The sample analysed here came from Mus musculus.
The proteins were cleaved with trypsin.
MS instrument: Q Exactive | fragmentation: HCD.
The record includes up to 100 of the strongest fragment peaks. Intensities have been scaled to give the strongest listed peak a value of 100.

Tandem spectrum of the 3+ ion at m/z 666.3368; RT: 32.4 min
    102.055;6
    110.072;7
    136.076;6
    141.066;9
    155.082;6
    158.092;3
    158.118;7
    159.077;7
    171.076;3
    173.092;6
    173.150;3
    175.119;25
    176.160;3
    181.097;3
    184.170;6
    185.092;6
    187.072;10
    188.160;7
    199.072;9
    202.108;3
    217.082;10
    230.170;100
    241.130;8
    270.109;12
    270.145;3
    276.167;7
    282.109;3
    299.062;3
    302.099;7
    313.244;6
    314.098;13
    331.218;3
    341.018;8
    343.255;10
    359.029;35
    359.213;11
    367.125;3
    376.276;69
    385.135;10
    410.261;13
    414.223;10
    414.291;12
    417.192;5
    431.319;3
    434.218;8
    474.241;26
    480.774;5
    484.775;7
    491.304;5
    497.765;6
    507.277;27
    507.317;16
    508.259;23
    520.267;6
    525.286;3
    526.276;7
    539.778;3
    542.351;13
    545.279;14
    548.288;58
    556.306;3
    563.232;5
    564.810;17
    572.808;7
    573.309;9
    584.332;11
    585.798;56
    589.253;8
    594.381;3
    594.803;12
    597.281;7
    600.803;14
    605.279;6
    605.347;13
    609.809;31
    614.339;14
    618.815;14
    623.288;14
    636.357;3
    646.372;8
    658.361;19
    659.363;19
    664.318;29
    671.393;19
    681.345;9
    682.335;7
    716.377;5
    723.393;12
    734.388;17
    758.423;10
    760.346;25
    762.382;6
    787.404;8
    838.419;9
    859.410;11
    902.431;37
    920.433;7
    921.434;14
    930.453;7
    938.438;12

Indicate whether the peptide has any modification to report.
Yes, it has a TMT 6/10/11-plex tag on the N-terminus and a TMT 6/10/11-plex tag on K13.

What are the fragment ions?
- y(1) +K[TMT6plex], 376.28
- y(2) +M, 507.32
- y(3) +E, 636.36
- y(4) +S, 723.39
- y(5) +D, 838.42
- y(6)²⁺ +R, 497.77
- y(7)²⁺ +T, 548.29
- y(11)²⁺, 762.38
- b(1) +[TMT6plex]-E, 359.21
- b(2) +D, 474.24
- b(3) +A, 545.28
- b(4) +L, 658.36
- b(5) +E, 787.40
- b(6) +D, 902.43
- y(7)-NH3²⁺, 539.78
- a(1), 331.22
- imm. E, 102.06
- whole tag, 230.17

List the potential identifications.
[TMT6plex]-EDALEDTRDSEMK[TMT6plex] 99%